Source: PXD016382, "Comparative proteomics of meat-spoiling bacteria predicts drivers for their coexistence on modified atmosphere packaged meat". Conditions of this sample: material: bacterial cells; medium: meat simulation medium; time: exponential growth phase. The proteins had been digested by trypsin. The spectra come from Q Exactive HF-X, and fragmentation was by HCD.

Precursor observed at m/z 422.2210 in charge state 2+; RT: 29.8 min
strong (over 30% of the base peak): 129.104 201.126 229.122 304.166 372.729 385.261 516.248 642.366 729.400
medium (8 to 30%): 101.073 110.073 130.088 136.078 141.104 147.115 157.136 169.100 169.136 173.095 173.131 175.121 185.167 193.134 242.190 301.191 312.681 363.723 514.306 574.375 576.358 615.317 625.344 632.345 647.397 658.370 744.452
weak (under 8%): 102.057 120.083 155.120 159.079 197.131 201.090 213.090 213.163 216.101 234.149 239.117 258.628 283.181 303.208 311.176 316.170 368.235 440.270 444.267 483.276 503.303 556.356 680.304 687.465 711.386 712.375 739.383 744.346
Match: VEVPDER (98%)
Modified residues: none
Formula: C35H58N10O14
Precursor mass error: +16.6 ppm
Share of listed intensity explained: 24%
Bonds covered: 4 of 6
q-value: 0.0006
Protein: Ribosome-binding ATPase YchF (engD, A0A1D2KFK5)
Neutral mass: 842.427 Da
Residues the ladder does not order: V1-E2, P4-D5
Fragment annotation: {"immonium E": 102.057, "y1": 175.121, "a2": 201.126, "b2": 229.122, "y4(2+)": 258.628, "y2": 304.166, "y4": 516.248, "y5": 615.317}
Likely also present: VPAFKPGK/2 at m/z 422.26, with y1 147.115, b2 197.131, y3 301.191, y5 576.358, y6 647.397, y7 744.452